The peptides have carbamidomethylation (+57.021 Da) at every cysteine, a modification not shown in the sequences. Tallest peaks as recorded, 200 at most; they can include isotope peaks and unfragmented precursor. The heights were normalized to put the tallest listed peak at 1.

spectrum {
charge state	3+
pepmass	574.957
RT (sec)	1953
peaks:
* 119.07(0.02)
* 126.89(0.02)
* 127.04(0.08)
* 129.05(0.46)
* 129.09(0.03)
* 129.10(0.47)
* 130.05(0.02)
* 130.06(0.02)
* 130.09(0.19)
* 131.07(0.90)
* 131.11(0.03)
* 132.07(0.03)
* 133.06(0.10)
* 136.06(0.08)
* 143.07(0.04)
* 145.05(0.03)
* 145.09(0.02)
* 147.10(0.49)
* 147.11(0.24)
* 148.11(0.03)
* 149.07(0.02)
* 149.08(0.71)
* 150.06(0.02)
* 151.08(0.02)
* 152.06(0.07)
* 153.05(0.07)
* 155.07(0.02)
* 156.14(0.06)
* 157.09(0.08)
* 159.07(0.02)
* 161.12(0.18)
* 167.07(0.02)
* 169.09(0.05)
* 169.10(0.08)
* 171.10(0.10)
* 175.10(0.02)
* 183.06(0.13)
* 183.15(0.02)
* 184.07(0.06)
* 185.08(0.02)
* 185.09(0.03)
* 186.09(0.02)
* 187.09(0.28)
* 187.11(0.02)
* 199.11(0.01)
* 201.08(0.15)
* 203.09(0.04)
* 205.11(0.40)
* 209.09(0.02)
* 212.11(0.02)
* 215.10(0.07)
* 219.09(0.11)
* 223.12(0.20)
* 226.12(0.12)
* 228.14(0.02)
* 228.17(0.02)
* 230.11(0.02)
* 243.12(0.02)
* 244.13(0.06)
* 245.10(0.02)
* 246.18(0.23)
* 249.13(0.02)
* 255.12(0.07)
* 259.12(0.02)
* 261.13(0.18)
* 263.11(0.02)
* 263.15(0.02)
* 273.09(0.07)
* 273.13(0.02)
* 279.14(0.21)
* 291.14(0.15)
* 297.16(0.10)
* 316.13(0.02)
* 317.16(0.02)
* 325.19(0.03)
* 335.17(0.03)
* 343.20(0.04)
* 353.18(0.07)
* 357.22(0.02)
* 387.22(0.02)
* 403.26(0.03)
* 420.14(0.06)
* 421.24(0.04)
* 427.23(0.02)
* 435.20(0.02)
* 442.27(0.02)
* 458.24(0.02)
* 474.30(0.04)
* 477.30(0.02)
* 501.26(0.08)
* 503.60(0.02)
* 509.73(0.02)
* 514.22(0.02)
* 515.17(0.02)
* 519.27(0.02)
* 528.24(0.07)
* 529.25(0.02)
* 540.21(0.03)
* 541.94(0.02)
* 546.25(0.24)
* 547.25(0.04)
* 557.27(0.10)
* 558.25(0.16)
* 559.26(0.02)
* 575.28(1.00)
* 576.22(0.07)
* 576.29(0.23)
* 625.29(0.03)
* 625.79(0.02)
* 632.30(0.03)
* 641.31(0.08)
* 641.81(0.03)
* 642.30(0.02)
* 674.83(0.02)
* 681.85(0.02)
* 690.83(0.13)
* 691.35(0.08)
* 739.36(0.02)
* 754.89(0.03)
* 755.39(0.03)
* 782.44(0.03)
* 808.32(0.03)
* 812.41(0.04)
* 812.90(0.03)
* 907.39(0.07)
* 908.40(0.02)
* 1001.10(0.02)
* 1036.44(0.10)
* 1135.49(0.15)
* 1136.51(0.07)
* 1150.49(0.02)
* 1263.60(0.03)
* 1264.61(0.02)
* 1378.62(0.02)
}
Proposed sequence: VDKVDEERYDVEVK
ID confidence: 0.90
Share of listed intensity explained: 17%
Precursor neutral mass: 1721.849 Da
Residues the ladder does not order: D5-E6, E7-D10
Interpreted peaks:
129.10 → y1-H2O
130.09 → y1-NH3
147.11 → y1
187.11 → a2
215.10 → b2
228.17 → y2-H2O
246.18 → y2
325.19 → b3-H2O
343.20 → b3
357.22 → y3-H2O
442.27 → b4
474.30 → y4
503.60 → y12³⁺
519.27 → y8²⁺
541.94 → y13³⁺
625.29 → b10²⁺
625.79 → b10²⁺ M+1
632.30 → y10-H2O²⁺
641.31 → y10²⁺
641.81 → y10²⁺ M+1
642.30 → y10²⁺ M+2
674.83 → b11²⁺
681.85 → y11-H2O²⁺
690.83 → y11²⁺
739.36 → b12²⁺
754.89 → y12²⁺
755.39 → y12²⁺ M+1
812.41 → y13²⁺
1263.60 → y10-H2O
1264.61 → y10-H2O M+1

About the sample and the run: The sample was taken from Sus scrofa domesticus. Conditions of this sample: material: heart tissue (left ventricle); treatment: control (normobaric ventilation); extract: Triton X-100 soluble supernatant. Cleaved with trypsin. For these measurements the instrument was Q Exactive and fragmentation was done by HCD.